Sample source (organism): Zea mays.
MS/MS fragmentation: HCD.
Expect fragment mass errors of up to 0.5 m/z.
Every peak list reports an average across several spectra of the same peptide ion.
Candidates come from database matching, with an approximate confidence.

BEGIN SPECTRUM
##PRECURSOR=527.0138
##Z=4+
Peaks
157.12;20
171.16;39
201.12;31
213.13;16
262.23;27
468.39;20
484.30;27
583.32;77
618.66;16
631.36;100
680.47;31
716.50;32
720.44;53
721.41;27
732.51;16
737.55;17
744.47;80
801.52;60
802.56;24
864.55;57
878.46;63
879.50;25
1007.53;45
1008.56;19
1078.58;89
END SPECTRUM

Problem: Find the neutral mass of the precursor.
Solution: The value is 2104.026 Da, the product of (m/z − 1.00728) and 4.

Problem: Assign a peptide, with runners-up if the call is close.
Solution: GITRPEM[Oxidation]IIAESAHSAYDK
How sure: very high, 99%

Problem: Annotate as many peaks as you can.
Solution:
- 171.16: b2
- 213.13: y3 2+
- 262.23: y2
- 583.32: y5
- 720.44: y6
- 721.41: y6 M+1
- 801.52: b7
- 802.56: b7 M+1
- 878.46: y8
- 879.50: y8 M+1
- 1007.53: y9
- 1008.56: y9 M+1
- 1078.58: y10

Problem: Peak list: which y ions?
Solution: y2, y3, y5, y6, y8, y9 and y10.